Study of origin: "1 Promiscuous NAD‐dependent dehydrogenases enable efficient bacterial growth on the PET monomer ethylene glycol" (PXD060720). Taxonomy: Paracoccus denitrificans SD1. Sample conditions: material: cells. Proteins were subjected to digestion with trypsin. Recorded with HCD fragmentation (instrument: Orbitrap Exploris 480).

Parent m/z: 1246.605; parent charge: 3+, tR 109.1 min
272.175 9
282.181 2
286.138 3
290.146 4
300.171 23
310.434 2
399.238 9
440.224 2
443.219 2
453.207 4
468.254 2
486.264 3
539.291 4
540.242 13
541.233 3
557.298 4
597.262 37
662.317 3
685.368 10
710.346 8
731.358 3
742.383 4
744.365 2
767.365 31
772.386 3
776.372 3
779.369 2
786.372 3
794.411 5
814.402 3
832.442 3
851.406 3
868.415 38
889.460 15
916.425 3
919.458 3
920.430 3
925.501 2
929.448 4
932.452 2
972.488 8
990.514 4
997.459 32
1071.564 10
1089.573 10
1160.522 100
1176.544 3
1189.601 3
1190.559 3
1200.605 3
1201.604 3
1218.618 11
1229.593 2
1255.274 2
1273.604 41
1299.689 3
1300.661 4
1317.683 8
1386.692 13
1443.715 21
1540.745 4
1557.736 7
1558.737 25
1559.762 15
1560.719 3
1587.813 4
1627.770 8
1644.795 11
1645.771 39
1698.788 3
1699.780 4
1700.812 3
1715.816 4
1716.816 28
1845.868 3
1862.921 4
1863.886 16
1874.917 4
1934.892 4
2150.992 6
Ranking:
#1 LWVSAQGFTVEVGNVDTAFASN(+0.98)GLIYETGLGSYDR (98%)
Calculated monoisotopic mass: 3736.7897 Da
Share of listed intensity explained: 84%
Bonds covered: 28 of 34
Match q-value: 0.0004
Protein: Outer membrane porin (Pden_2763, A1B5Q3)
Residues: 147-181
Organism: Paracoccus denitrificans
Observed mass: 3736.793 Da
Order not fixed by the main ion series: L1-W2, A5-Q6, G13-V15, D16-T17, D34-R35
Peak identities:
  290.146 y2
  453.207 y3
  540.242 y4
  597.262 y5
  710.346 y6
  767.365 y7
  868.415 y8
  997.459 y9
  1160.522 y10
  1273.604 y11
  1386.692 y12
  1443.715 y13
  1558.737 y14
  1645.771 y15
  1716.816 y16
  1863.886 y17
  932.452 y17^2+
  1934.892 y18
  2150.992 y20
  300.171 b2
  399.238 b3
  486.264 b4
  685.368 b6
  742.383 b7
  889.460 b8
  990.514 b9
  1089.573 b10
  1218.618 b11
  1317.683 b12
  1587.813 b15
  1874.917 b18
  1540.745 y14-H2O
  1627.770 y15-H2O
  1698.788 y16-H2O
  1699.780 y16-NH3
  1845.868 y17-H2O
  468.254 b4-H2O
  539.291 b5-H2O
  972.488 b9-H2O
  1071.564 b10-H2O
  1200.605 b11-H2O
  1201.604 b11-NH3
  1299.689 b12-H2O
  1300.661 b12-NH3
  272.175 a2
  286.138 internal-EVG